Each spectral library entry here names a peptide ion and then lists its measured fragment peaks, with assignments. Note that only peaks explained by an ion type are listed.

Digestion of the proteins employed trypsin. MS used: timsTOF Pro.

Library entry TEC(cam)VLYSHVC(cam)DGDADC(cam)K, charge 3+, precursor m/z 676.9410
231.0995 | 2% (b2)
307.1423 | 3% (y2)
391.1282 | 6% (b3)
490.1964 | 6% (b4)
588.7231 | 3% (y10^2)
603.2781 | 2% (b5)
761.2970 | 2% (y13-18^2)
780.2751 | 2% (y7)
940.3121 | 4% (y8)
990.4271 | 2% (b8)
1039.3892 | 1% (y9)
1263.4662 | 11% (y11)
1364.5659 | 2% (b11)
1426.5381 | 26% (y12)
1539.6166 | 43% (y13)
1638.6886 | 30% (y14)
1722.6974 | 1% (b15)
1780.6973 | 8% (y15-18)
1798.7194 | 89% (y15)
1909.7677 | 2% (y16-18)
1927.7716 | 17% (y16)
2028.8079 | 100% (p)
P(correct): 99%

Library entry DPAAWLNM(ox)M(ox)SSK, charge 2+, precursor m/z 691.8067
213.0858 | 7% (b2)
284.1217 | 69% (b3)
321.1776 | 10% (y3)
337.1459 | 4% (b4-18)
355.1581 | 41% (b4)
375.1695 | 4% (int(LNM(ox)))
468.2109 | 9% (y4)
513.2422 | 21% (a5)
514.7350 | 8% (y8^2)
541.2371 | 21% (b5)
550.2460 | 21% (y9^2)
602.2942 | 16% (y11-64^2)
615.2446 | 18% (y5)
625.7852 | 9% (y11-17^2)
634.2931 | 13% (y11^2)
654.3203 | 12% (b6)
659.8077 | 7% (p-64^2)
665.2923 | 26% (y6-64)
729.2872 | 66% (y6)
778.3726 | 63% (y7-64)
842.3705 | 84% (y7)
964.4498 | 48% (y8-64)
1028.4496 | 100% (y8)
1099.4878 | 37% (y9)
1106.5271 | 20% (y10-64)
1170.5194 | 20% (y10)
1382.6030 | 26% (p)
P(correct): 99%